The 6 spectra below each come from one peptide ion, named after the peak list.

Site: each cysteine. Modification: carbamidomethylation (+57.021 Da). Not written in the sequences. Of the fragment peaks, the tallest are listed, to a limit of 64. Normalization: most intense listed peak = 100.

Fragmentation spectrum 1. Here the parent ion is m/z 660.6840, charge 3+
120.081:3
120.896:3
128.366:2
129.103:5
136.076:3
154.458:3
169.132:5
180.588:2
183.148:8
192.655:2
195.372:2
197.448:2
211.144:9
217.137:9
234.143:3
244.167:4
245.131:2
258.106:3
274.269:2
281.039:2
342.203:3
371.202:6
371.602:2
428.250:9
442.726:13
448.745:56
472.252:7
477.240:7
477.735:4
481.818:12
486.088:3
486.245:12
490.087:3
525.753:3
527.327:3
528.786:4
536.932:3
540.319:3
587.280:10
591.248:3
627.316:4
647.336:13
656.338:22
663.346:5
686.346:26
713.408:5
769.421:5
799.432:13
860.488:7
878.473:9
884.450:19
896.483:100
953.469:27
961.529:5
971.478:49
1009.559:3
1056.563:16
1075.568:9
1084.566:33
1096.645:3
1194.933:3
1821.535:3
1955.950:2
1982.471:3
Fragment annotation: [(234.143, "y2 +SK"), (371.202, "y3 +H"), (472.252, "y4 +T"), (587.280, "y5 +D"), (686.346, "y6 +V"), (799.432, "y7 +L"), (896.483, "y8 +P"), (448.745, "y8^2+"), (1009.559, "y9 +L"), (656.338, "b5"), (769.421, "b6 +L"), (884.450, "b7 +D"), (442.726, "b7^2+"), (971.478, "b8 +S"), (486.245, "b8^2+"), (1084.566, "b9 +L"), (129.103, "y1-H2O"), (878.473, "y8-H2O"), (953.469, "b8-H2O"), (477.240, "b8-H2O^2+"), (477.735, "b8-NH3^2+"), (1056.563, "a9"), (183.148, "internal-LP-CO"), (211.144, "internal-LP"), (663.346, "internal-PLVDTH")]
Best match: (+42.01)-LRETNLDSLPLVDTHSK
P(correct): 99%

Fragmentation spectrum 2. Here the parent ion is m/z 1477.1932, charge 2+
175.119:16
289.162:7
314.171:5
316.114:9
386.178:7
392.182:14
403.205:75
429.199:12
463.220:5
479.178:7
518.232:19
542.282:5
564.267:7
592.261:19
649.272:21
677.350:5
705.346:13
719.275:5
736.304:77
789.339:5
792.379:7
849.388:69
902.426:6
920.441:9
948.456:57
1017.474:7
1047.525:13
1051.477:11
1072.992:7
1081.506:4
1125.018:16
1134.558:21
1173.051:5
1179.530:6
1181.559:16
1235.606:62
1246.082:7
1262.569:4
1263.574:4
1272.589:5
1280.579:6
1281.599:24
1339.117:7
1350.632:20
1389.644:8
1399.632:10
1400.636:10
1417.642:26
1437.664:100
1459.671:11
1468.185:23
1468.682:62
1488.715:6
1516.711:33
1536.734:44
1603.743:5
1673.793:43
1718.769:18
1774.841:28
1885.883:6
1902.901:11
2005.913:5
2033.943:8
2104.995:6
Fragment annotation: [(175.119, "y1 +R"), (289.162, "y2 +N"), (403.205, "y3 +N"), (518.232, "y4 +D"), (649.272, "y5 +M"), (736.304, "y6 +S"), (849.388, "y7 +L"), (948.456, "y8 +V"), (1047.525, "y9 +V"), (1134.558, "y10 +S"), (1235.606, "y11 +T"), (1350.632, "y12 +D"), (1437.664, "y13 +S"), (1536.734, "y14 +V"), (1673.793, "y15 +H"), (1774.841, "y16 +T"), (1902.901, "y17 +Q"), (2033.943, "y18 +M"), (1017.474, "y18^2+"), (1081.506, "y19^2+ +Q"), (1125.018, "y20^2+ +S"), (1181.559, "y21^2+ +L"), (1246.082, "y22^2+ +E"), (1281.599, "y23^2+ +A"), (1339.117, "y24^2+ +D"), (392.182, "b3 +LYD"), (463.220, "b4 +A"), (592.261, "b5 +E"), (705.346, "b6 +L"), (792.379, "b7 +S"), (920.441, "b8 +Q"), (1051.477, "b9 +M"), (1179.530, "b10 +Q"), (1280.579, "b11 +T"), (1417.642, "b12 +H"), (1516.711, "b13 +V"), (1603.743, "b14 +S"), (1718.769, "b15 +D"), (2005.913, "b18 +TSV"), (2104.995, "b19 +V"), (386.178, "y3-NH3"), (719.275, "y6-NH3"), (1885.883, "y17-NH3"), (1072.992, "y19-NH3^2+"), (1173.051, "y21-NH3^2+"), (1272.589, "y23-H2O^2+"), (902.426, "b8-H2O"), (1262.569, "b11-H2O"), (1399.632, "b12-H2O"), (564.267, "a5"), (677.350, "a6"), (1389.644, "a12"), (1488.715, "a13"), (1468.185, "p-H2O^2+"), (1468.682, "p-NH3^2+"), (314.171, "internal-AEL"), (316.114, "internal-DAE"), (429.199, "internal-DAEL"), (479.178, "internal-YDAE"), (1263.574, "b11-H2O isotope"), (1400.636, "b12-H2O isotope")]
Best match: LYDAELSQMQTHVSDTSVVLSMDNNR
P(correct): 99%

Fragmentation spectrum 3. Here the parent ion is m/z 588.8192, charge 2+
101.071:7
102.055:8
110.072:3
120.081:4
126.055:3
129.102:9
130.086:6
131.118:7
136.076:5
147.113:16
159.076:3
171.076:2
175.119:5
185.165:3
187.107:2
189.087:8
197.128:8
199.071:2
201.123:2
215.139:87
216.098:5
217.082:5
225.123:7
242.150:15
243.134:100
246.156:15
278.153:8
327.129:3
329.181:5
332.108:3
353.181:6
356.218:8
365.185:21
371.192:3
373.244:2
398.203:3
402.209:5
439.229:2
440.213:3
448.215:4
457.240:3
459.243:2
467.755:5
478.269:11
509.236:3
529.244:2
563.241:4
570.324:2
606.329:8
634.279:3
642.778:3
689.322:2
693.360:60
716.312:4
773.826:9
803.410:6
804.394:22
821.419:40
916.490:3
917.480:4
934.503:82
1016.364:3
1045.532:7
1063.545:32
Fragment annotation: [(147.113, "y1 +K"), (278.153, "y2 +M"), (365.185, "y3 +S"), (478.269, "y4 +L"), (606.329, "y5 +Q"), (693.360, "y6 +S"), (821.419, "y7 +Q"), (934.503, "y8 +L"), (467.755, "y8^2+"), (1063.545, "y9 +E"), (243.134, "b2 +IE"), (356.218, "b3 +L"), (129.102, "y1-H2O"), (130.086, "y1-NH3"), (803.410, "y7-H2O"), (804.394, "y7-NH3"), (402.209, "y7-H2O^2+"), (916.490, "y8-H2O"), (917.480, "y8-NH3"), (459.243, "y8-NH3^2+"), (1045.532, "y9-H2O"), (225.123, "b2-H2O"), (215.139, "a2"), (201.123, "internal-LS"), (216.098, "internal-QS"), (242.150, "internal-LQ"), (329.181, "internal-LQS"), (353.181, "internal-ELQ-H2O"), (371.192, "internal-ELQ"), (457.240, "internal-LQSQ"), (101.071, "Imm-Q"), (102.055, "Imm-E")]
Best match: IELQSQLSMK
P(correct): 99%

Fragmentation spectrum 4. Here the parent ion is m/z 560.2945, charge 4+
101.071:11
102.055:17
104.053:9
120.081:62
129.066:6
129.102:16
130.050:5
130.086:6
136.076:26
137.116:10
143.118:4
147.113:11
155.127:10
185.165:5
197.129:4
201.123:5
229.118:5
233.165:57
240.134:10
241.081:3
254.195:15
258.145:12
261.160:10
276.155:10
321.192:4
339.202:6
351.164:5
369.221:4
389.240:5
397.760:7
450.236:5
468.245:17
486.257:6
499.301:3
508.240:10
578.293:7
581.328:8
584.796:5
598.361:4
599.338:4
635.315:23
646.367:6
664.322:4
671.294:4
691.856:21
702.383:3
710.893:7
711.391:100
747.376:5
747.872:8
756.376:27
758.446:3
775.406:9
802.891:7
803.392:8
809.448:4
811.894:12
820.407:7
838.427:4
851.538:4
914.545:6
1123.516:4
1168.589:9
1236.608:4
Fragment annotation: [(147.113, "y1 +K"), (276.155, "y2 +E"), (389.240, "y3 +I"), (578.293, "y9^2+"), (635.315, "y10^2+ +N"), (691.856, "y11^2+ +L"), (756.376, "y12^2+ +E"), (820.407, "y13^2+ +Q"), (258.145, "b2 +EK"), (486.257, "b4 +VE"), (599.338, "b5 +L"), (129.102, "y1-H2O"), (130.086, "y1-NH3"), (747.376, "y12-H2O^2+"), (747.872, "y12-NH3^2+"), (811.894, "y13-NH3^2+"), (240.134, "b2-H2O"), (339.202, "b3-H2O"), (468.245, "b4-H2O"), (581.328, "b5-H2O"), (838.427, "b7-H2O"), (102.055, "a1"), (201.123, "internal-VE-CO"), (229.118, "internal-VE"), (101.071, "Imm-Q"), (120.081, "Imm-F"), (136.076, "Imm-Y")]
Best match: EKVELQELNDRFANYIEK
P(correct): 99%

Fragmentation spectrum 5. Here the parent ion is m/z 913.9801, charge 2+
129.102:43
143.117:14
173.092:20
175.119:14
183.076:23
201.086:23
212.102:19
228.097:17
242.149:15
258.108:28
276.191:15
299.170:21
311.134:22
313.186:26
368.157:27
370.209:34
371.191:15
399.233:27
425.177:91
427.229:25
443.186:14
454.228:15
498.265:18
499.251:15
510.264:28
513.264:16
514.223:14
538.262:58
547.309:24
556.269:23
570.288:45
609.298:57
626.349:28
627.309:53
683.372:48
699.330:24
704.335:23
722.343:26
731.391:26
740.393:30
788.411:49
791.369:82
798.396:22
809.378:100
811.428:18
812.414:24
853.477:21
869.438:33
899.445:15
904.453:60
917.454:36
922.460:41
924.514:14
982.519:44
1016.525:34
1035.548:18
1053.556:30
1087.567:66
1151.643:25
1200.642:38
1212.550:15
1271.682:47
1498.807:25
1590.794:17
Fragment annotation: [(547.309, "y5"), (731.391, "y7 +PS"), (788.411, "y8 +G"), (917.454, "y9 +E"), (1016.525, "y10 +V"), (1087.567, "y11 +A"), (1200.642, "y12 +I"), (1271.682, "y13 +A"), (1498.807, "y16 +GGL"), (201.086, "b2 +EA"), (258.108, "b3 +G"), (443.186, "b6 +AGG"), (556.269, "b7 +L"), (627.309, "b8 +A"), (740.393, "b9 +I"), (811.428, "b10 +A"), (899.445, "y9-H2O"), (183.076, "b2-H2O"), (311.134, "b4-H2O"), (368.157, "b5-H2O"), (425.177, "b6-H2O"), (538.262, "b7-H2O"), (609.298, "b8-H2O"), (1590.794, "b18-H2O"), (173.092, "a2"), (242.149, "internal-GLA"), (299.170, "internal-AGGL"), (313.186, "internal-PSK"), (370.209, "internal-GPSK"), (513.264, "internal-PSKAE"), (626.349, "internal-PSKAEI")]
Best match: EAGAGGLAIAVEGPSKAEIS
P(correct): 99%

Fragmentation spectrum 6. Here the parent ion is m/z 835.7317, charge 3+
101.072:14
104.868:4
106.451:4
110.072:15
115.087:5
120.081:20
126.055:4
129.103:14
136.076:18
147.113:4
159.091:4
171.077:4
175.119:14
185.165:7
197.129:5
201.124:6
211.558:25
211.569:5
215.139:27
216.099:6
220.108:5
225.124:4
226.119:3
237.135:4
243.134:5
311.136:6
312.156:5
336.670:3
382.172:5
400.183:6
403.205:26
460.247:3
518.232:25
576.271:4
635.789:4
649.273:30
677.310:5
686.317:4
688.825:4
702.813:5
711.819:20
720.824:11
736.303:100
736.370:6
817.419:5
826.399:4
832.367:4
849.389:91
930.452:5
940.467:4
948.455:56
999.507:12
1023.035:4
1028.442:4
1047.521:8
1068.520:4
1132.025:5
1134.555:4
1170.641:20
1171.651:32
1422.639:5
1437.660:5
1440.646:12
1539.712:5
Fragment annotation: [(175.119, "y1 +R"), (403.205, "y3 +NN"), (518.232, "y4 +D"), (649.273, "y5 +M"), (736.303, "y6 +S"), (849.389, "y7 +L"), (948.455, "y8 +V"), (1047.521, "y9 +V"), (1134.555, "y10 +S"), (1437.660, "y13 +SDT"), (1132.025, "y20^2+"), (243.134, "b2 +EL"), (1068.520, "b9"), (635.789, "b11^2+ +SD"), (686.317, "b12^2+ +T"), (832.367, "y7-NH3"), (930.452, "y8-H2O"), (225.124, "b2-H2O"), (312.156, "b3-H2O"), (677.310, "b12-H2O^2+"), (1440.646, "b13-H2O"), (720.824, "b13-H2O^2+"), (1539.712, "b14-H2O"), (215.139, "a2"), (201.124, "internal-LS"), (216.099, "internal-SQ"), (101.072, "Imm-Q"), (110.072, "Imm-H")]
Best match: ELSQMQTHISDTSVVLSMDNNR
P(correct): 99%

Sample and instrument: The sample comes from Homo sapiens. The fragmentation method was HCD.